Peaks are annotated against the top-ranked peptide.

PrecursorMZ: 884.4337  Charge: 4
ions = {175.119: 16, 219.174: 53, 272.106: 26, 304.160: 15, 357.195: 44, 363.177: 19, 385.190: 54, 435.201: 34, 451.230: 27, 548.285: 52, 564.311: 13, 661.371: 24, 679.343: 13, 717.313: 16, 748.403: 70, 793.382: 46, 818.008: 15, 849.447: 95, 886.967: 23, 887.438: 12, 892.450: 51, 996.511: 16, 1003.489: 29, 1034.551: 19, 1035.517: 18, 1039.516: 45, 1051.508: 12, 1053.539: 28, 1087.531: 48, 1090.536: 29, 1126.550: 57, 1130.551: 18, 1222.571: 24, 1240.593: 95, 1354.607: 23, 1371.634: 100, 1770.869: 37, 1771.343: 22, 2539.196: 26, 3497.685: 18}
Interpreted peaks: {"y1 +R": 175.119, "y2 +E": 304.160, "y3 +M": 435.201, "y4 +L": 548.285, "y5 +L": 661.371, "y6 +S": 748.403, "y7 +T": 849.447, "y8 +F": 996.511, "y9 +G": 1053.539, "b9": 1003.489, "b20++": 1090.536, "b25": 2539.196, "y9-H2O": 1035.517}
Suggested sequence: KLSDQC(cam)TGLQGFLVFHSFGGGTGSGFTSLLMER
Est. probability: 0.90
Formula: C156H240N42O48S2; Monoisotopic mass: 3533.7072 Da; Error: -0.4 ppm; Explained intensity: 33%; Cleavages seen: 11 of 32; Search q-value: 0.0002; Taxon: Homo sapiens; Neutral mass: 3533.706 Da

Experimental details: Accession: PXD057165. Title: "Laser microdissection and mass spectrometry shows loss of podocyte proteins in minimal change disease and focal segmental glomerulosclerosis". The biological material was derived from Homo sapiens. Digestion protease: trypsin. Instrument used: Q Exactive.